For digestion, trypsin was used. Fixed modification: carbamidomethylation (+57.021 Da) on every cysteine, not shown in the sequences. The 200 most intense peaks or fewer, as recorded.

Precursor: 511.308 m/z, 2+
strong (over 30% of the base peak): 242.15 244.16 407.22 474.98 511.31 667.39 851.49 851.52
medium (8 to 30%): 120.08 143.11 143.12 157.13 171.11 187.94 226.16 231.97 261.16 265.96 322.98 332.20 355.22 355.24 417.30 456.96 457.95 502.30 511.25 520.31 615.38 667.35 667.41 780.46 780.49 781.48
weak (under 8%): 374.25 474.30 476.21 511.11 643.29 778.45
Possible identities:
  GIALFIYPK (99%)
Modifications: none; Monoisotopic mass: 1020.6008 Da; Share of listed intensity explained: 42%; Backbone bonds with an ion: 6 of 8; Observed mass: 1020.601 Da; Order taken from the database: G1-I2, P8-K9
Assigned peaks: 244.16 -> y2, 407.22 -> y3, 520.31 -> y4, 667.39 -> y5, 780.46 -> y6, 851.49 -> y7, 171.11 -> b2, 242.15 -> b3, 502.30 -> b5, 615.38 -> b6, 778.45 -> b7, 261.16 -> internal-LF, 332.20 -> internal-ALF, 120.08 -> imm. F